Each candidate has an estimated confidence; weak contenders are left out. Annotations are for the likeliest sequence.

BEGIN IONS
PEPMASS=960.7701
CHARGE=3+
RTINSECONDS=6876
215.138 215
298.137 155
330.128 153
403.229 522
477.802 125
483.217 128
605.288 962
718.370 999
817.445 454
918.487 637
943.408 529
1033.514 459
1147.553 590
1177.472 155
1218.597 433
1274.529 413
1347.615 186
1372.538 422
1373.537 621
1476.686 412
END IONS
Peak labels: 403.229 [y4+] | 605.288 [y6+ +SD] | 718.370 [y7+ +I] | 817.445 [y8+ +V] | 918.487 [y9+ +T] | 1033.514 [y10+ +D] | 1147.553 [y11+ +N] | 1218.597 [y12+ +A] | 1347.615 [y13+ +E] | 1476.686 [y14+ +E] | 1274.529 [b11-NH3+] | 330.128 [internal EEA]
Peptide: QNKFDNSIDDNIEEANDTVISDANAK (fairly high, 90%)
Formula: C118H186N34O50
Theoretical neutral mass: 2879.3057 Da
Share of listed intensity explained: 73%
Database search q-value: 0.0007
Neutral mass: 2879.288 Da

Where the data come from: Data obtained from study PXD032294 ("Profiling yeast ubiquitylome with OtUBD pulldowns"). Sample origin: Saccharomyces cerevisiae. Recorded for this sample: material: whole cell lysate, affinity pulldown eluate; medium: YPD; time: mid-exponential phase. Enzymatic digestion was performed using trypsin. Instrument used: Q Exactive.